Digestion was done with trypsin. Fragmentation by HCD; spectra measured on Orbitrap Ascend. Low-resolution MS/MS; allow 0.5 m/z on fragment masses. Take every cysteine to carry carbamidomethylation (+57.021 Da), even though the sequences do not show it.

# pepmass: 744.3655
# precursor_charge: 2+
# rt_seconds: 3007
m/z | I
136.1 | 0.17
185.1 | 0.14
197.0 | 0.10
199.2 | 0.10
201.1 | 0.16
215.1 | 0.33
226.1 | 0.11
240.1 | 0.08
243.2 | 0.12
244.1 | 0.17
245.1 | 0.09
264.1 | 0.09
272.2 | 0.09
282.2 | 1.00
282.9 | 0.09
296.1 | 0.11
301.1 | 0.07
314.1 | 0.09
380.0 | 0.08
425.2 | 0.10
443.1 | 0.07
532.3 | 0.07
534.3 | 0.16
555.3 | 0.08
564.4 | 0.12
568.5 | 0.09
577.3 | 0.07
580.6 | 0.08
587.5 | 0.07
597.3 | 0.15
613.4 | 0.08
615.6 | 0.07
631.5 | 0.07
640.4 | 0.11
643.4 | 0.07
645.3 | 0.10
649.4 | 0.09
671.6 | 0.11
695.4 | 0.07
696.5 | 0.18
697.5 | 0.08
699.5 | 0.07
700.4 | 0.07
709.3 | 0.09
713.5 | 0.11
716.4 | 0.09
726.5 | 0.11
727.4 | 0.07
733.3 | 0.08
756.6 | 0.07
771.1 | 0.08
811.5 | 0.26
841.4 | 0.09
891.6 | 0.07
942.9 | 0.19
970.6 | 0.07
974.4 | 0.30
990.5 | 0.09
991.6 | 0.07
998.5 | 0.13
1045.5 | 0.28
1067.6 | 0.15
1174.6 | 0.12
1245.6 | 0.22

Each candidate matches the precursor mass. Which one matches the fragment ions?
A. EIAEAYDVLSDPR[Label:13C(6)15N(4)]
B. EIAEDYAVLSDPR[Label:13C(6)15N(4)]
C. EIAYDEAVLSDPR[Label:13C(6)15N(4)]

A; EIAEAYDVLSDPR[Label:13C(6)15N(4)].

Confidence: 0.99
Ion assignments: {"Imm-Y": 136.1, "y1": 185.1, "a2": 215.1, "b2-NH3": 226.1, "b2": 243.2, "y2-H2O": 264.1, "y2": 282.2, "b3-H2O": 296.1, "b3": 314.1, "b4-H2O": 425.2, "b4": 443.1, "y5": 597.3, "y6": 696.5, "y6 isotope": 697.5, "y7": 811.5, "y8": 974.4, "y9": 1045.5, "y10": 1174.6, "y11": 1245.6}